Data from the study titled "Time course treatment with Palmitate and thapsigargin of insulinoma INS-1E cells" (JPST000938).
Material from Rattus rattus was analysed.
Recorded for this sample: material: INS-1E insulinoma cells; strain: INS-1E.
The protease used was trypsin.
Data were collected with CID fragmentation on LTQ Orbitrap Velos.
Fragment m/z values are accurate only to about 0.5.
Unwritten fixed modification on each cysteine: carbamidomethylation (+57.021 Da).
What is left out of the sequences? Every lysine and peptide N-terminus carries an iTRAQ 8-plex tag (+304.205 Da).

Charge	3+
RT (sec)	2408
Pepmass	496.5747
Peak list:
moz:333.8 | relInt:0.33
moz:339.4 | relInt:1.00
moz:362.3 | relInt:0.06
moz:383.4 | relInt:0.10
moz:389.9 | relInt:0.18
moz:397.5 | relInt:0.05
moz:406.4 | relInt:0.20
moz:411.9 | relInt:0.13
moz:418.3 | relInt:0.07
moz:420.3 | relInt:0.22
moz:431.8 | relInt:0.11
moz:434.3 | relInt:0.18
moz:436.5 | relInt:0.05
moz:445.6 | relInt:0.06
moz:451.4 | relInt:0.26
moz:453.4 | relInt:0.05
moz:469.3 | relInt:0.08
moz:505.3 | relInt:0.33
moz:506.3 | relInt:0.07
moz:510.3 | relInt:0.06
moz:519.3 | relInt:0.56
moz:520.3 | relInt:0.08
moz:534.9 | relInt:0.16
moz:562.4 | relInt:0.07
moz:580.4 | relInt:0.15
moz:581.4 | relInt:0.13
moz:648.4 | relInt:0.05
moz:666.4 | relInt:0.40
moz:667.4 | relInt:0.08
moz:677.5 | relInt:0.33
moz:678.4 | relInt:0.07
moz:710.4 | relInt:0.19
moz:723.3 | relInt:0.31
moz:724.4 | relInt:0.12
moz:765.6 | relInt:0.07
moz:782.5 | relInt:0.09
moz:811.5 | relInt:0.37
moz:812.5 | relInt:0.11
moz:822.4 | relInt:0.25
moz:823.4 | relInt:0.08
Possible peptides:
1. DVM(ox)VW(diox)SNER (90%)
Modified residues: oxidation on M3 and dioxidation on W5
Formula: C55[13C]7H98N17[15N]O22S
Calculated monoisotopic mass: 1486.7029 Da
Precursor error: -0.4 ppm
Bonds covered: 6 of 8
Neutral mass: 1486.702 Da
Order taken from the database: N7-R9
Matched peaks: {"519.3": "b2", "666.4": "b3", "505.3": "y4", "723.3": "y5", "822.4": "y6", "420.3": "b1", "534.9": "y8++", "411.9": "y6++", "724.4": "y5 13C", "383.4": "b4++", "823.4": "y6 13C", "520.3": "b2 13C", "667.4": "b3 13C", "418.3": "y3", "506.3": "y4 13C", "362.3": "y5++"}